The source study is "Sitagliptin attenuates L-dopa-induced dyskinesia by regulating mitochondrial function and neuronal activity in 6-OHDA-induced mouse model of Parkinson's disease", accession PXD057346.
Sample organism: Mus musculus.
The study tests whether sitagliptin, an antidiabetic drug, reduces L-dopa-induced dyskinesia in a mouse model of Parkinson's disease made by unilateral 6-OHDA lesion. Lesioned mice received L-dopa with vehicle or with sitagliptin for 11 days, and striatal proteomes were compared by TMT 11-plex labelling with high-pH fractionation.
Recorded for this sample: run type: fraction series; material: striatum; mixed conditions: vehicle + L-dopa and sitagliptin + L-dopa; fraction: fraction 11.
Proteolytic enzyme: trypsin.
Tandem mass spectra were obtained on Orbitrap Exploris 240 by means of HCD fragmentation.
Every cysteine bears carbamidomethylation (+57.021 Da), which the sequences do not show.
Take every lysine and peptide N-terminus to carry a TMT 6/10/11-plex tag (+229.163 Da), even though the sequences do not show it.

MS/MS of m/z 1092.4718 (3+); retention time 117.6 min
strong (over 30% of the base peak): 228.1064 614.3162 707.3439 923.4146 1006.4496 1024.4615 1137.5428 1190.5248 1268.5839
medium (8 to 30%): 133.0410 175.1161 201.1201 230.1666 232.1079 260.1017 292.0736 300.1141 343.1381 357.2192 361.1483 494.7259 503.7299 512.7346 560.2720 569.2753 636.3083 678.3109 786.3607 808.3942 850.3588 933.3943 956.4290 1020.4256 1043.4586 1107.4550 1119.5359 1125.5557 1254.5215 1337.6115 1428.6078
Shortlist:
#1 YDQATDTIMCVTESIFSSM(ox)GDAGEM(ox)VR (prob. 0.90)
Modifications: oxidation on M19 and oxidation on M25
Chemical formula: C132[13C]4H216N33[15N]O51S4
Calculated monoisotopic mass: 3274.4341 Da
Precursor error: -12.4 ppm
Protein: Talin-2 (Tln2, Q71LX4)
Species: Mus musculus
Measured neutral mass: 3274.394 Da
Residues the ladder does not order: Y1-Q3, V11-M19, G20-D21, A22-V26
Peaks accounted for: 133.0410 imm. C(cam), 175.1161 y1, 201.1201 int. VT, 230.1666 intact tag, 232.1079 int. CV-CO, 260.1017 int. CV, 292.0736 int. MC, 343.1381 int. CVT-H2O, 357.2192 y3-CH4SO, 361.1483 int. CVT, 614.3162 y6-CH4SO, 636.3083 b3, 678.3109 y6, 707.3439 b4, 786.3607 y8-CH4SO, 808.3942 b5, 850.3588 y8, 923.4146 b6, 933.3943 y9-CH4SO, 1006.4496 b7-H2O, 1020.4256 y10-CH4SO, 1024.4615 b7, 1107.4550 y11-CH4SO, 1119.5359 b8-H2O, 1137.5428 b8, 1254.5215 y12-CH4SO, 1268.5839 b9, 1428.6078 b10